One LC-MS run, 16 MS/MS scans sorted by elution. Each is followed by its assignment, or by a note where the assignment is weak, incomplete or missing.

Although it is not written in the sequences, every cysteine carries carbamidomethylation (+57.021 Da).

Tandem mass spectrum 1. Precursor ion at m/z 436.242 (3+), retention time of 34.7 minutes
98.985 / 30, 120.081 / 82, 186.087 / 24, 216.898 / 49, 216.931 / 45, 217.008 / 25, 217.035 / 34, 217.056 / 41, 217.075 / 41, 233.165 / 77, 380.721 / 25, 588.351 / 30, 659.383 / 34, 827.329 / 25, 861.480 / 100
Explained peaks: 588.351 y5 | 659.383 y6 | 380.721 y7(2+) | 861.480 y8 | 186.087 b2 | 120.081 immonium F
ID: GQFITTADGKLR
How sure: probable, 90%
Taxon: Streptococcus mutans
Stretches of unproven order: G1-Q2, F3-I4, D8-R12

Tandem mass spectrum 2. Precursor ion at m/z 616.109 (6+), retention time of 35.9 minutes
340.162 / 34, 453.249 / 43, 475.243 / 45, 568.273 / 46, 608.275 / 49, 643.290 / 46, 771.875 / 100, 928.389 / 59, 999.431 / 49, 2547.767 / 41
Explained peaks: 475.243 y3 | 928.389 y7 | 999.431 y8 | 643.290 y11(2+) | 608.275 b5 | 340.162 int PQN | 568.273 int PQNLD
ID: NIDHQDSKEVENGMPQNLDNQASQASDNHYHR
How sure: possible, 60%
Competing matches: anything else [possible, 40%]

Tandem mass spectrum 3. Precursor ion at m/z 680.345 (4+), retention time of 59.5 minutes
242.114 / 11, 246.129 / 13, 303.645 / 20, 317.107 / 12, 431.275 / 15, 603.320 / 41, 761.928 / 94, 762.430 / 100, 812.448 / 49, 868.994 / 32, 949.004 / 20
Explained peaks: 431.275 y3 | 603.320 y5 | 761.928 y15(2+) | 812.448 y16(2+) | 868.994 y17(2+) | 949.004 y18(2+) | 242.114 b3-H2O | 317.107 int SND | 762.430 y15(2+) iso1
ID: SATSNDFVCLTPGIRPAGSAIGDQKR
How sure: possible, 60%
Competing matches: anything else [possible, 40%]

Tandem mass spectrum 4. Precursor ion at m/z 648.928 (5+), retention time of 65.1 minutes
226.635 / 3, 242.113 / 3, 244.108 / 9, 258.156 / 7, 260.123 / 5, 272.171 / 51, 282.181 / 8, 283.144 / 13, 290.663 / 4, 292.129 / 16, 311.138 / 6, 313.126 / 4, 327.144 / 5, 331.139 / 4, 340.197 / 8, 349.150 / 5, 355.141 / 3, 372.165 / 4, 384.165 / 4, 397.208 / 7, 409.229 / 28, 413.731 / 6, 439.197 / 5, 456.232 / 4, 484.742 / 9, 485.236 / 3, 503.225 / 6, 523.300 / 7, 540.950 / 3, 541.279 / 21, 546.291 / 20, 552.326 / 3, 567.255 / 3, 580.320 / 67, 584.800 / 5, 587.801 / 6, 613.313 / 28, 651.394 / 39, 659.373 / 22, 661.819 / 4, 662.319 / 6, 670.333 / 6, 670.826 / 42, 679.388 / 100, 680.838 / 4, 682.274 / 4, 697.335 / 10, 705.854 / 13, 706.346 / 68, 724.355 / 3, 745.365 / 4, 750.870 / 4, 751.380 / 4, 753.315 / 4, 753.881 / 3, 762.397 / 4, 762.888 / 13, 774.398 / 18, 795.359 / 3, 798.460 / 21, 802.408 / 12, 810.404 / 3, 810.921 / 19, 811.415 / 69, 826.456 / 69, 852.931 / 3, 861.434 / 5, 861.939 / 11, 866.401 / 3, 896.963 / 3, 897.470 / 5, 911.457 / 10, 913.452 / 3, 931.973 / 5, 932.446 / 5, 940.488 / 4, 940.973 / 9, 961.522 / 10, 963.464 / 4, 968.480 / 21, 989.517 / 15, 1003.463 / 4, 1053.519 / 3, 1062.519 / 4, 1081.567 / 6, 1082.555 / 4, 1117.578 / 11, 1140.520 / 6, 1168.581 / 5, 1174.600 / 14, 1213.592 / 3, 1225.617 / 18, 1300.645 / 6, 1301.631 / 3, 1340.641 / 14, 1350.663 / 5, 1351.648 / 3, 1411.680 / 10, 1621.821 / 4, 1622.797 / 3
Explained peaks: 670.333 y10(2+) | 932.446 y15(2+) | 1062.519 y17(2+) | 1340.641 y22(2+) | 1117.578 b10 | 661.819 y10-NH3(2+)
ID: MITSKDNLTLIFVHACGVGNWMWYKQK
How sure: possible, 60%
Competing matches: anything else [possible, 40%]

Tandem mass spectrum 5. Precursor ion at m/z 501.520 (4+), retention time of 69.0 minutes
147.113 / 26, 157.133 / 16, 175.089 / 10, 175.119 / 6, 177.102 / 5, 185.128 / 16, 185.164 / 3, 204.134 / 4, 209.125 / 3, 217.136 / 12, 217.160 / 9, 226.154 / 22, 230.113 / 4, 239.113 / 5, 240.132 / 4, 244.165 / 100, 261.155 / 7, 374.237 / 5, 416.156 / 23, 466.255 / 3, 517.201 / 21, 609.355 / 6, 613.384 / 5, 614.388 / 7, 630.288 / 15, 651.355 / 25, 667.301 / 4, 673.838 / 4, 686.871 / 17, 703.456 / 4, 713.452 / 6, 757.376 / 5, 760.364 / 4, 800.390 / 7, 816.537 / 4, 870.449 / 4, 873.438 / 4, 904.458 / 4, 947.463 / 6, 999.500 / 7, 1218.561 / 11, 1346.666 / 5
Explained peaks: 147.113 y1 | 244.165 y2 | 760.364 y6 | 873.438 y7 | 185.128 b2 | 226.154 y2-H2O | 157.133 a2 | 416.156 int HYD | 517.201 int THYD
ID: IATQKGDVFGILTHYDPK
How sure: probable, 90%
Taxon: Streptococcus mutans
Stretches of unproven order: I1-A2, T3-I11, T13-D16

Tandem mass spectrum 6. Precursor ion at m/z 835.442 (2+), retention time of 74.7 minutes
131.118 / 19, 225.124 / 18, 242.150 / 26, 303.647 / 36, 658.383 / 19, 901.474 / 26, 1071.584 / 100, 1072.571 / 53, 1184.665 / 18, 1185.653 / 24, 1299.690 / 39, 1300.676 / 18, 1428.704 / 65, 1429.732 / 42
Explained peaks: 658.383 y5 | 901.474 y7 | 1071.584 y9 | 1184.665 y10 | 1299.690 y11 | 242.150 b2 | 225.124 b2-NH3
ID: IQEDLGLQDQEILR
How sure: probable, 90%
Taxon: Streptococcus mutans
Stretches of unproven order: I1-Q2, G6-L7, Q8-D9, Q10-R14

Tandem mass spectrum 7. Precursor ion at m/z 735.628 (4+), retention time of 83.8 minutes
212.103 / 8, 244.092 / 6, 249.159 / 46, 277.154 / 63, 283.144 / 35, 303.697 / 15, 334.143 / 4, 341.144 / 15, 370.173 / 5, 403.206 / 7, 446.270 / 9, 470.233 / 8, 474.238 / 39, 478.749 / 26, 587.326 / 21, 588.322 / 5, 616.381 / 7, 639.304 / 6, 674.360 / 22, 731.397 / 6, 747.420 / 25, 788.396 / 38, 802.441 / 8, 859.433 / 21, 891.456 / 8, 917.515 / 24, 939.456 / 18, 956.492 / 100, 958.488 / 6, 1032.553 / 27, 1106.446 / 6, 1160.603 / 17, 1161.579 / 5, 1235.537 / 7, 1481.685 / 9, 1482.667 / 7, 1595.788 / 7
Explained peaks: 403.206 y3 | 474.238 y4 | 587.326 y5 | 674.360 y6 | 788.396 y7 | 859.433 y8 | 956.492 y9 | 478.749 y9(2+) | 277.154 b2 | 939.456 y9-NH3 | 470.233 y9-NH3(2+) | 1161.579 y21-NH3(2+) | 249.159 a2 | 212.103 int PN | 244.092 int NE | 341.144 int PNE | 370.173 int PANS
ID: YLLPNESYTTQKGEFVIPANSLANNR
How sure: probable, 90%
Taxon: Streptococcus mutans
Stretches of unproven order: Y1-L2, L3-I17, N24-R26

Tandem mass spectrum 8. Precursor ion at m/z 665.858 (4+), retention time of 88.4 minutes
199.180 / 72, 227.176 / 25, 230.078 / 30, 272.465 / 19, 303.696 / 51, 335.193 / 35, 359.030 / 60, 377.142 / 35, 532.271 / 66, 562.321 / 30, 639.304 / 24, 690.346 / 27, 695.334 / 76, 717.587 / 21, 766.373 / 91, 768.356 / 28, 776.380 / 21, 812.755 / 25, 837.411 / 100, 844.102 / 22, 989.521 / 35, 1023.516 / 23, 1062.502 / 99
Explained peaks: 335.193 y3 | 562.321 y6 | 989.521 y11 | 227.176 b2 | 199.180 a2
ID: IINDFAKDAEALEIKGGAIEGAVSTK
How sure: possible, 60%
Competing matches: anything else [possible, 40%]
Probable second peptide in the scan: IGYNLELSGDVAAYGQAEK (3+), giving 532.271 y5 | 690.346 b6 | 695.334 y6 | 766.373 y7 | 837.411 y8

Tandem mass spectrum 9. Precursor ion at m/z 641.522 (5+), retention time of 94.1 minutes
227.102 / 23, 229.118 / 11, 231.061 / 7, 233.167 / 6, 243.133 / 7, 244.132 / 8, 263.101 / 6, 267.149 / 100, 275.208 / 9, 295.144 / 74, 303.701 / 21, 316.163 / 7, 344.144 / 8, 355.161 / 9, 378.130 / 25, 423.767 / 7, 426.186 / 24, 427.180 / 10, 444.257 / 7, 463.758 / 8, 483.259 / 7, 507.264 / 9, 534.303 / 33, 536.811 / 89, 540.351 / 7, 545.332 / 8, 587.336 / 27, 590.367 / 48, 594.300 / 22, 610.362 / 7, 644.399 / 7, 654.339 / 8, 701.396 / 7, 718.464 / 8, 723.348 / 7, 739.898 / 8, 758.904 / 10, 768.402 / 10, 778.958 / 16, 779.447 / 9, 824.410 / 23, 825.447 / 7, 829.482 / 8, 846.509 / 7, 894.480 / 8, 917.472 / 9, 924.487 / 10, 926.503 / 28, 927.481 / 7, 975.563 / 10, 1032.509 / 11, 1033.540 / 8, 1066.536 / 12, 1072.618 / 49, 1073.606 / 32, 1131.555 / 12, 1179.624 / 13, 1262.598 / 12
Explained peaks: 275.208 y2 | 590.367 y5 | 718.464 y6 | 423.767 y7(2+) | 975.563 y8 | 1072.618 y9 | 536.811 y9(2+) | 587.336 y10(2+) | 701.396 y12(2+) | 758.904 y13(2+) | 295.144 b2 | 426.186 b3 | 1066.536 b9 | 1179.624 b10 | 267.149 a2 | 227.102 int PE | 229.118 int DL | 231.061 int DD | 263.101 int FD | 344.144 int DDL | 355.161 int PEQ | 378.130 int FDD | 483.259 int PEQK
ID: FFMVDKQGLLFDDMDDLTPEQKPFAKK
How sure: confident, 99%
Taxon: Streptococcus mutans
Stretches of unproven order: V4-L9, F11-M14, D16-L17, P23-A25

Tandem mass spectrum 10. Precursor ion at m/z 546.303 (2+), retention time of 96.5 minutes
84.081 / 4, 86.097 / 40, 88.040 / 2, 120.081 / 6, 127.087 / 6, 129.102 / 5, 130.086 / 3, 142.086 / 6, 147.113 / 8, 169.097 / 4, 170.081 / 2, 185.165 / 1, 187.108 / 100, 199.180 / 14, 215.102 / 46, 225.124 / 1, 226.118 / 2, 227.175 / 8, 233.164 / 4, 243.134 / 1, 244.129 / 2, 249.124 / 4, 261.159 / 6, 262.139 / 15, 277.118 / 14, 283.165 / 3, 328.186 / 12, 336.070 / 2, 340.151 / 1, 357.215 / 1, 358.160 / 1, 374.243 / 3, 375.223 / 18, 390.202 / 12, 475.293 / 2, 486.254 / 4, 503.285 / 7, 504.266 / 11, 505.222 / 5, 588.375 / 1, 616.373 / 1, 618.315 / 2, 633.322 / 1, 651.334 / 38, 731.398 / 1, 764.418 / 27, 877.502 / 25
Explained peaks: 147.113 y1 | 262.139 y2 | 375.223 y3 | 504.266 y4 | 651.334 y5 | 764.418 y6 | 877.502 y7 | 215.102 b2 | 328.186 b3 | 129.102 y1-H2O | 130.086 y1-NH3 | 244.129 y2-H2O | 357.215 y3-H2O | 486.254 y4-H2O | 633.322 y5-H2O | 88.040 a1 | 187.108 a2 | 199.180 int LL-CO | 225.124 int EL-H2O | 227.175 int LL | 233.164 int LF-CO | 243.134 int EL | 249.124 int FE-CO | 261.159 int LF | 277.118 int FE | 340.151 int ELD-H2O | 358.160 int ELD | 374.243 int LLF | 390.202 int LFE | 503.285 int LLFE | 84.081 immonium K-NH3 | 86.097 immonium L/I | 120.081 immonium F
ID: DVLLFELDK
How sure: confident, 99%
Taxon: Streptococcus mutans
Stretches of unproven order: D1-V2

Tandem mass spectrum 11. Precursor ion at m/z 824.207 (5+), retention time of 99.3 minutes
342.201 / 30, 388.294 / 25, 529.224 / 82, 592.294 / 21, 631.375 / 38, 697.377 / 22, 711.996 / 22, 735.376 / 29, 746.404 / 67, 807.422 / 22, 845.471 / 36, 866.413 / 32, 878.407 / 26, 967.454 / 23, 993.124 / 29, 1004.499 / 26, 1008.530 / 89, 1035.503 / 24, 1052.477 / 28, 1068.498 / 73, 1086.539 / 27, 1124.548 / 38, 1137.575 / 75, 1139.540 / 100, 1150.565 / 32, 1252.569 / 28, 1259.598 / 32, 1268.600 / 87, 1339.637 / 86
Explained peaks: 388.294 y3 | 631.375 y6 | 746.404 y7 | 845.471 y8 | 1008.530 y9 | 1137.575 y10 | 1268.600 y11 | 1339.637 y12 | 1259.598 b23(2+) | 1124.548 b30(3+)
ID: AM[Oxidation]AELNHPNIVAIRDIGEEDGQQFLAMEYVDGADLKK
How sure: probable, 90%
Taxon: Streptococcus mutans
Stretches of unproven order: A1-Q23, F24-L25, G32-D34, L35-K37

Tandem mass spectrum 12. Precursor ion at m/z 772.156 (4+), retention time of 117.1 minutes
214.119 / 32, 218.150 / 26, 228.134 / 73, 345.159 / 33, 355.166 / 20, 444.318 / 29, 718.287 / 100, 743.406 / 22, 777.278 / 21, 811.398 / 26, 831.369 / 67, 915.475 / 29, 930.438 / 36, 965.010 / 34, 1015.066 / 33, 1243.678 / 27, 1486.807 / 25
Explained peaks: 218.150 y2 | 444.318 y4 | 1243.678 y11 | 743.406 y13(2+) | 915.475 y16(2+) | 965.010 y17(2+) | 228.134 b2 | 345.159 int VNM
ID: NIPTSSSEEIVVNMVEIDDKDNVLLLAK
How sure: probable, 90%
Taxon: Streptococcus mutans
Stretches of unproven order: N1-I2, P3-V11, N13-V15, E16-I17, D18-L24, A27-K28

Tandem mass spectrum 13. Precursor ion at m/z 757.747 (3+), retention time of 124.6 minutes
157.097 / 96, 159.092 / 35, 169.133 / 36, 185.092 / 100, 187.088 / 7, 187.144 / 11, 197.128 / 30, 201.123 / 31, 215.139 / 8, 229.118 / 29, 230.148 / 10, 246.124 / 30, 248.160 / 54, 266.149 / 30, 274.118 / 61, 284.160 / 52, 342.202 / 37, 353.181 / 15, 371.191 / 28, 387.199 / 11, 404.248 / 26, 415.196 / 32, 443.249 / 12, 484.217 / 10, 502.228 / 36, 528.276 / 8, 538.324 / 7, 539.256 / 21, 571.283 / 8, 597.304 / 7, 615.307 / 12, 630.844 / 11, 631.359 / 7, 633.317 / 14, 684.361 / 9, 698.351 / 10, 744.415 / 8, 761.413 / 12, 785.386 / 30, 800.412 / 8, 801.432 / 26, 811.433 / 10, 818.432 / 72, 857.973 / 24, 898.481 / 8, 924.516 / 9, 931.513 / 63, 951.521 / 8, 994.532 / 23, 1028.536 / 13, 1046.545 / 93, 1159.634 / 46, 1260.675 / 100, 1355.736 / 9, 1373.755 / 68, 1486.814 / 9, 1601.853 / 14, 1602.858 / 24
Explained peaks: 248.160 y2 | 404.248 y4 | 633.317 y6 | 761.413 y7 | 818.432 y8 | 931.513 y9 | 1046.545 y10 | 1159.634 y11 | 1260.675 y12 | 630.844 y12(2+) | 1373.755 y13 | 1601.853 y15 | 801.432 y15(2+) | 857.973 y16(2+) | 994.532 y18(2+) | 185.092 b2 | 284.160 b3 | 371.191 b4 | 785.386 b7 | 230.148 y2-H2O | 615.307 y6-H2O | 800.412 y8-H2O | 1028.536 y10-H2O | 1355.736 y13-H2O | 266.149 b3-H2O | 353.181 b4-H2O | 539.256 b5-H2O | 811.433 b15-NH3(2+) | 157.097 a2 | 169.133 int PV-CO | 187.144 int LT-CO | 197.128 int PV | 201.123 int VT | 215.139 int LT | 229.118 int LD | 246.124 int SW-CO | 274.118 int SW | 342.202 int LDI | 387.199 int SWL | 415.196 int WLD | 443.249 int DILT | 502.228 int SWLD | 528.276 int WLDI | 698.351 int PVSWLD | 159.092 immonium W | 1602.858 y15 iso1
ID: SPVSWLDILTIDLGKNDGVTK
How sure: confident, 99%
Taxon: Streptococcus mutans
Stretches of unproven order: S1-P2, N16-D17, G18-V19, T20-K21

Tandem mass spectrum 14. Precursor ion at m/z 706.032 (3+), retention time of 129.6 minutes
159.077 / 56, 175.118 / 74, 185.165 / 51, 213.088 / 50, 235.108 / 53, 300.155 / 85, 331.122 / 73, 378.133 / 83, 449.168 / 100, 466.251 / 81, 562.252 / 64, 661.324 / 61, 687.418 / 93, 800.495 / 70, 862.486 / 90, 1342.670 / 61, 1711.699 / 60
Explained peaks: 862.486 y8 | 1342.670 y12 | 378.133 b3 | 449.168 b4 | 562.252 b5 | 661.324 b6 | 235.108 a2 | 159.077 int TG | 300.155 int DAI
ID: DFDAIVIPGYYTETGLITK
How sure: probable, 90%
Taxon: Streptococcus mutans
Stretches of unproven order: D1-D3, P8-Y11, T12-K19

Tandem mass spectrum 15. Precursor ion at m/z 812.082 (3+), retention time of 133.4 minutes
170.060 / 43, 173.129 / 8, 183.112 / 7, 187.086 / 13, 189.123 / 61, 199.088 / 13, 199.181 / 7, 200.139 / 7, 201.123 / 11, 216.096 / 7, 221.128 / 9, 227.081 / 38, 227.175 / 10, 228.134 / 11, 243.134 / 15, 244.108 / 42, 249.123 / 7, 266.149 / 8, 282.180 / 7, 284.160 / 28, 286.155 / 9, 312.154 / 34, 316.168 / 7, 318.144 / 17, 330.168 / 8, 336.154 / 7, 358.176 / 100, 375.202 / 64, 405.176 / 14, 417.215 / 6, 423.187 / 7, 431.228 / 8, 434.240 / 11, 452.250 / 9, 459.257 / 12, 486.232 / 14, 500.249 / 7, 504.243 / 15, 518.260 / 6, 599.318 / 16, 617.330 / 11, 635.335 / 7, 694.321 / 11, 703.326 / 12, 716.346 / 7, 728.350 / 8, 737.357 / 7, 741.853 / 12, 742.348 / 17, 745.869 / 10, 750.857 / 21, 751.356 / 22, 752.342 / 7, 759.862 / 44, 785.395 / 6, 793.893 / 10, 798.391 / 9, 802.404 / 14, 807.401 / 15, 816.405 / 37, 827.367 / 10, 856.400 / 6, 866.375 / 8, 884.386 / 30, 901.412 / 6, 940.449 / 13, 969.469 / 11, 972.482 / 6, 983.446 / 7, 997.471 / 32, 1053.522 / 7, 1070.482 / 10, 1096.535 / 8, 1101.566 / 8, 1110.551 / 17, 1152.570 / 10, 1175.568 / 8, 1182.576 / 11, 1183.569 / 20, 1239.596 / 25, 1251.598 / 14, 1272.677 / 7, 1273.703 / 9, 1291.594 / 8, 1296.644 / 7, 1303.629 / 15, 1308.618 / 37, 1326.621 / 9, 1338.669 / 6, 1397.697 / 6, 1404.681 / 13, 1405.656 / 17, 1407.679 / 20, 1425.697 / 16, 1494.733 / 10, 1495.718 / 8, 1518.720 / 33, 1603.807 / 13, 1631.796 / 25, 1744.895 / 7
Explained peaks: 189.123 y2 | 375.202 y3 | 201.123 b2 | 635.335 b6 | 1175.568 b11 | 1303.629 b12 | 1404.681 b13 | 1518.720 b14 | 759.862 b14(2+) | 1631.796 b15 | 816.405 b15(2+) | 1744.895 b16 | 1152.570 y21-NH3(2+) | 183.112 b2-H2O | 284.160 b3-H2O | 431.228 b4-H2O | 518.260 b5-H2O | 617.330 b6-H2O | 694.321 b13-NH3(2+) | 750.857 b14-H2O(2+) | 751.356 b14-NH3(2+) | 807.401 b15-H2O(2+) | 173.129 a2 | 1603.807 a15 | 312.154 int LES-H2O | 318.144 int STF-H2O | 330.168 int LES | 336.154 int STF | 423.187 int STFS
ID: ISTFSVGPDRDQTNILESVWGL
How sure: probable, 90%
Taxon: Streptococcus mutans
Stretches of unproven order: I1-S2, T3-V6, G7-D11, E17-V19, G21-L22

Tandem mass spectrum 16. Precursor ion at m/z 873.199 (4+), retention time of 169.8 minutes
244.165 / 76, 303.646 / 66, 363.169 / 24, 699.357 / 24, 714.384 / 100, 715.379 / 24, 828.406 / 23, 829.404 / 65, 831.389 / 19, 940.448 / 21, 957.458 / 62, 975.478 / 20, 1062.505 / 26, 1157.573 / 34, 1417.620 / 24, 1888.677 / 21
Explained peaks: 244.165 y2 | 714.384 y6 | 829.404 y7 | 957.458 y8 | 1157.573 y10 | 699.357 b7 | 828.406 b8 | 975.478 b9 | 1062.505 b10 | 1417.620 b13 | 940.448 y8-NH3
ID: DAEKLAAEFSPEELAQYILTLTVQDPEMLPK
How sure: probable, 90%
Taxon: Streptococcus mutans
Stretches of unproven order: D1-A7, P11-E13, L14-L21, T22-V23, P26-L29, P30-K31

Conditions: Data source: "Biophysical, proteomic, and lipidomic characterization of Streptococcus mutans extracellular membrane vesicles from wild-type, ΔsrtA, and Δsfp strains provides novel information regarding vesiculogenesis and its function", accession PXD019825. Taxon: Streptococcus mutans serotype C. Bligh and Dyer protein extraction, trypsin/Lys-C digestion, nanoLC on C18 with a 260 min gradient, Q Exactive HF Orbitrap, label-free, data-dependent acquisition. Sample details: material: cytoplasmic membrane; medium: Terleckyj defined medium; genotype: sfp deletion. enzyme=trypsin. Acquired on Q Exactive HF.